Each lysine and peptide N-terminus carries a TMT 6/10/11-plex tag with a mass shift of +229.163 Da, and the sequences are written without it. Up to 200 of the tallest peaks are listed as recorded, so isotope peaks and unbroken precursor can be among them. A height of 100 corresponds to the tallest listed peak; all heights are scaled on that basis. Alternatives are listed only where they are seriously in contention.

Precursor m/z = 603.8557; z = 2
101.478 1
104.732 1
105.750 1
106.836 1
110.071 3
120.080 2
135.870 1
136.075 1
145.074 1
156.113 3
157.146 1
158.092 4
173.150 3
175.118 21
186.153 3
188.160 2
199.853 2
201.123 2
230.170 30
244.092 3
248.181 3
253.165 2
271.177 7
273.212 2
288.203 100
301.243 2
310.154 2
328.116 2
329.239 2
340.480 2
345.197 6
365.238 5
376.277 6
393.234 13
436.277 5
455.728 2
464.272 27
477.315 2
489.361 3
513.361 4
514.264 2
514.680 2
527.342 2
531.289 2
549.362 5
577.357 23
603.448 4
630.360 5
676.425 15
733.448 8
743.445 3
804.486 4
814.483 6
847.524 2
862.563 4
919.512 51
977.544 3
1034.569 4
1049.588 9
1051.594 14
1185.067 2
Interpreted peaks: 136.075 Y immonium, 158.092 y1-NH3, 175.118 y1, 230.170 intact tag, 244.092 internal GAD, 271.177 y2-NH3, 288.203 y2, 365.238 a1, 393.234 b1, 436.277 a2, 464.272 b2, 514.264 y5-NH3, 531.289 y5, 549.362 a3, 577.357 b3, 630.360 y6, 676.425 b4, 733.448 b5, 743.445 y7, 804.486 b6, 814.483 y8, 919.512 b7
Interpretation: YAIVGADLR
Estimated confidence: 0.99
Monoisotopic mass: 1205.6971 Da
Error: -0.2 ppm
Bond coverage: 8 of 8
Protein: Leucine carboxyl methyltransferase 1 (LCMT1, A0A8C0RW18)
Protein positions: 164-172
Protein's organism: Canis lupus
Neutral mass: 1205.697 Da
Residues whose order the peaks leave open: none

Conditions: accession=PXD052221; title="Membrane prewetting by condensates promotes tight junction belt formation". Material from Canis lupus familiaris was analysed. The sample: strain: MDCK-II. The sample was digested using trypsin. The mass spectrometer was Orbitrap Fusion Lumos.